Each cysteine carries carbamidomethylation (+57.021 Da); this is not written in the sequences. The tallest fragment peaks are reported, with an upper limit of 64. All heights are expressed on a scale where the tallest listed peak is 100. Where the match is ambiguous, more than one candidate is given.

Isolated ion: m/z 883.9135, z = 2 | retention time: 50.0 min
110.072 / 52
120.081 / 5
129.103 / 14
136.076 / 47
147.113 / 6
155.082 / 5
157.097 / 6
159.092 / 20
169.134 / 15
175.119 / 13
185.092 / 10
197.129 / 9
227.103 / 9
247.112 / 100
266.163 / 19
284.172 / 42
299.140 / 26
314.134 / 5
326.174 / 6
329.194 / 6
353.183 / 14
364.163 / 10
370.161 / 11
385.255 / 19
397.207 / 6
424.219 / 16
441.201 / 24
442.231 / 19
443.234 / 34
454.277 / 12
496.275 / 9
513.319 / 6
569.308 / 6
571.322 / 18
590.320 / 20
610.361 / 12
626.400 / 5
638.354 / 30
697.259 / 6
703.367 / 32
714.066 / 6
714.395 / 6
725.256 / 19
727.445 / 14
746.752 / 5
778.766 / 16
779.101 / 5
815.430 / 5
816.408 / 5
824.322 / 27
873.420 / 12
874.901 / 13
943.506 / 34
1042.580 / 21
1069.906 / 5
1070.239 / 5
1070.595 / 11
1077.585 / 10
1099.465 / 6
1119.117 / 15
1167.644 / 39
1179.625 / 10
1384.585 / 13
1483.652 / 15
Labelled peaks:
- Imm-H, 110.072
- Imm-F, 120.081
- y1-H2O, 129.103
- y1, 147.113
- y2-H2O, 266.163
- y2, 284.172
- int PEH, 364.163
- y4, 454.277
- y5, 569.308
- y11²⁺, 590.320
- a6, 697.259
- y13²⁺, 703.367
- b6, 725.256
- y7, 815.430
- b7, 824.322
- prec-H2O²⁺, 874.901
- y9, 943.506
- y10, 1042.580
- b10, 1099.465
- y11, 1179.625
- b13, 1384.585
- b14, 1483.652
Peptide: DMDPEHVGAFVDAVHK, confident
PTMs: none
Error: +1.7 ppm
Intensity explained: 37%
Cleavages seen: 11 of 15
Organism: Homo sapiens
Measured neutral mass: 1765.812 Da

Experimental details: Sampled organism(s): Homo sapiens. Fragmentation was done with HCD.